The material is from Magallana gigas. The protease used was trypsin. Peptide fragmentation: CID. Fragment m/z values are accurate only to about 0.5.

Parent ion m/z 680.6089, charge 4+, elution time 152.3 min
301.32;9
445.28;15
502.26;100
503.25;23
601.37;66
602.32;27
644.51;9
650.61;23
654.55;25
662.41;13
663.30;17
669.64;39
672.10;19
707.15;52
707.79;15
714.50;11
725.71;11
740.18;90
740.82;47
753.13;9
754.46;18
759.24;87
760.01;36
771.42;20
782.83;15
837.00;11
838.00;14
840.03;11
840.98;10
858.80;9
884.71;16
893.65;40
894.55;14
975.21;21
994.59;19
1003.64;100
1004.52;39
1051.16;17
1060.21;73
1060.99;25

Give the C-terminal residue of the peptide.
That is lysine (K).

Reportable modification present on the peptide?
The answer is no.

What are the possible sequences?
- VTLETPEEPIHPAEELYGIVGANLK (0.99)

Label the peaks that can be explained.
  445.28 y(4)
  502.26 y(5)
  601.37 y(6)
  301.32 y(6)^2+
  714.50 y(7)
  771.42 y(8)
  707.79 b(13)^2+
  837.00 b(15)^2+
  893.65 b(16)^2+
  975.21 b(17)^2+
  1003.64 b(18)^2+
  1060.21 b(19)^2+
  754.46 y(8)-NH3
  663.30 b(12)-H2O^2+
  884.71 b(16)-H2O^2+
  994.59 b(18)-H2O^2+
  1051.16 b(19)-H2O^2+
  503.25 y(5) isotope
  602.32 y(6) isotope